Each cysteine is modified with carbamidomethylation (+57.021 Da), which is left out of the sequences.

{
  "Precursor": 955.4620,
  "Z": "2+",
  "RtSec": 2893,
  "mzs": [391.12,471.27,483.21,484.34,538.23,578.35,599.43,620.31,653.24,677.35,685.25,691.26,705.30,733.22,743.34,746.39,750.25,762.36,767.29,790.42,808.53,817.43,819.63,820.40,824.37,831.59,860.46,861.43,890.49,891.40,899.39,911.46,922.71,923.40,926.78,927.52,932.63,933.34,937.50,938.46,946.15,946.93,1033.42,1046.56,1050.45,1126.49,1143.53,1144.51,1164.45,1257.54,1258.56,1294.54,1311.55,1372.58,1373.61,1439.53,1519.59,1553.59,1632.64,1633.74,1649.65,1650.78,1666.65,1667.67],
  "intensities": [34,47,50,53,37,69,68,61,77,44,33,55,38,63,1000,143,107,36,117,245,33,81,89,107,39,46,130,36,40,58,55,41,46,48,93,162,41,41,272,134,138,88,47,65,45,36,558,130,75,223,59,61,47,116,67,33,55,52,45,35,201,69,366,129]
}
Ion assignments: y4 (471.27), y5 (599.43), y6 (746.39), y7 (860.46), y8 (1046.56), y9 (1143.53), y10 (1257.54), y11 (1372.58), y12 (1519.59), y13++ (817.43), b3 (391.12), b4 (538.23), b5 (653.24), b6 (767.29), b8 (1050.45), b9 (1164.45), b10 (1311.55), b11 (1439.53), b12 (1553.59), b13 (1666.65), y9-NH3 (1126.49), b6-NH3 (750.25), b8-NH3 (1033.42), b10-NH3 (1294.54), b13-NH3 (1649.65), y7 M+1 (861.43), y9 M+1 (1144.51), y10 M+1 (1258.56), y11 M+1 (1373.61), b13-NH3 M+1 (1650.78), b13 M+1 (1667.67)
ID: LYNFDNPWNFQNIPK, firm
Modifications: none
Formula: C91H124N22O24
Calculated monoisotopic mass: 1908.9159 Da
Explained intensity: 49%
Observed mass: 1908.909 Da
Peptide ends: one end was not made by the enzyme

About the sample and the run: MS/MS on Orbitrap Fusion ETD, fragmentation by CID. Fragments were measured at unit resolution, so match them within 0.5 m/z. Origin: chemical peptide synthesis.